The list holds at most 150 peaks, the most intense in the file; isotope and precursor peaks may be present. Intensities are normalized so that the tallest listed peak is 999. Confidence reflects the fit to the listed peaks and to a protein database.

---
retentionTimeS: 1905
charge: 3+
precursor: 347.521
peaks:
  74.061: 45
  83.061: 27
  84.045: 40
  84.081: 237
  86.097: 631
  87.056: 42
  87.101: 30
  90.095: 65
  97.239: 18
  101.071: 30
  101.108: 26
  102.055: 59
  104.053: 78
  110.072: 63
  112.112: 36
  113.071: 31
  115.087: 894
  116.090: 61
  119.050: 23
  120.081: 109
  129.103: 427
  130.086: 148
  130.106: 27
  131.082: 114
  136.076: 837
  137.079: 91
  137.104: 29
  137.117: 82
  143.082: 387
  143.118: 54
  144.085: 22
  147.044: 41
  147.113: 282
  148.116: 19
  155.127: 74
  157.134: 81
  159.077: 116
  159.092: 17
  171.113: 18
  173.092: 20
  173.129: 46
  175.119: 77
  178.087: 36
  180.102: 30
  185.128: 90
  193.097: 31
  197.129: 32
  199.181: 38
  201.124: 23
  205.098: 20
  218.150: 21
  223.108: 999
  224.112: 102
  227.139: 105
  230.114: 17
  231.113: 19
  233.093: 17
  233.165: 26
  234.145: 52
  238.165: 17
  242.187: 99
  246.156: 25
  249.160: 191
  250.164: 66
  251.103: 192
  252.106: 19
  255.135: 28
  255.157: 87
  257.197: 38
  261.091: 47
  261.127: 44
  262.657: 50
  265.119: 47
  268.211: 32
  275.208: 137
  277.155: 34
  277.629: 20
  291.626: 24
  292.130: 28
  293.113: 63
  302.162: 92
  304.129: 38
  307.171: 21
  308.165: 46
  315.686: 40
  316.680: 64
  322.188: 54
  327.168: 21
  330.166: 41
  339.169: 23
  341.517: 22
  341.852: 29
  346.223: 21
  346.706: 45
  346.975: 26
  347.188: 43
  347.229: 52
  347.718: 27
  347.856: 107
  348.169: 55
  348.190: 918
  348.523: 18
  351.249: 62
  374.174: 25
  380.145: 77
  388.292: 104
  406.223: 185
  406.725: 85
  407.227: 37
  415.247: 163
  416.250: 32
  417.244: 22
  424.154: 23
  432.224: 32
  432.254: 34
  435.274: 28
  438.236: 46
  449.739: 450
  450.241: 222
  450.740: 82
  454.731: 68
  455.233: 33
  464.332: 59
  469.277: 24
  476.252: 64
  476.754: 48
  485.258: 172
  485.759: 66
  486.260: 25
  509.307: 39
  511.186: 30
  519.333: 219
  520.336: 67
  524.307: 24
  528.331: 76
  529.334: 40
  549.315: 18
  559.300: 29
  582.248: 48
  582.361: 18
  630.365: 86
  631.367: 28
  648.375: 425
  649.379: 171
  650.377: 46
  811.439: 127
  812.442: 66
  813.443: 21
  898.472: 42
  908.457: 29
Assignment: AASYEMLKK (0.99)
Modifications: none
Formula: C46H77N11O14S
Calculated monoisotopic mass: 1039.5372 Da
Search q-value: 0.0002
Protein: RE66761p (Tom70, Q8MT29)
Protein positions: 136-144
Taxon: Drosophila melanogaster
Annotation: y1 at 147.113 | y1++ at 74.061 | y2 at 275.208 | y3 at 388.292 | y4 at 519.333 | y5 at 648.375 | y6 at 811.439 | y6++ at 406.223 | y7 at 898.472 | y7++ at 449.739 | y8++ at 485.258 | b2 at 143.082 | b3 at 230.114 | y1-H2O at 129.103 | y1-NH3 at 130.086 | y2-H2O at 257.197 | y5-H2O at 630.365 | y5-H2O++ at 315.686 | y8-H2O++ at 476.252 | a2 at 115.087 | parent-H2O+++ at 341.517 | int AS-CO at 131.082 | int AS at 159.077 | int SY-CO at 223.108 | int SY-H2O at 233.093 | int LK at 242.187 | int SY at 251.103 | int EM at 261.091 | int YE-CO at 265.119 | int YE at 293.113 | int EML at 374.174 | int SYE at 380.145 | int YEM at 424.154 | int SYEM at 511.186 | imm E-H2O at 84.045 | imm K-NH3 at 84.081 | imm L/I at 86.097 | imm K at 101.108 | imm E at 102.055 | imm M at 104.053 | imm Y at 136.076 | imm L/I isotope at 87.101 | a2 isotope at 116.090 | y1-H2O isotope at 130.106 | imm Y isotope at 137.079 | b2 isotope at 144.085 | y1 isotope at 148.116 | int SY-CO isotope at 224.112 | int SY isotope at 252.106 | y6++ isotope at 406.725 | y6++ 2nd isotope at 407.227 | y7++ isotope at 450.241 | y7++ 2nd isotope at 450.740 | y8-H2O++ isotope at 476.754 | y8++ isotope at 485.759 | y8++ 2nd isotope at 486.260 | y4 isotope at 520.336 | y5-H2O isotope at 631.367 | y5 isotope at 649.379 | y5 2nd isotope at 650.377 | y6 isotope at 812.442 | y6 2nd isotope at 813.443

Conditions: Sample species: Drosophila melanogaster. Recorded for this sample: strain: S2R+; material: cells; silac mix: Hakai knockdown (heavy) vs lacZ control knockdown (light), forward. The digestion used trypsin. Instrument used: Q Exactive Plus. Fragmentation used: HCD.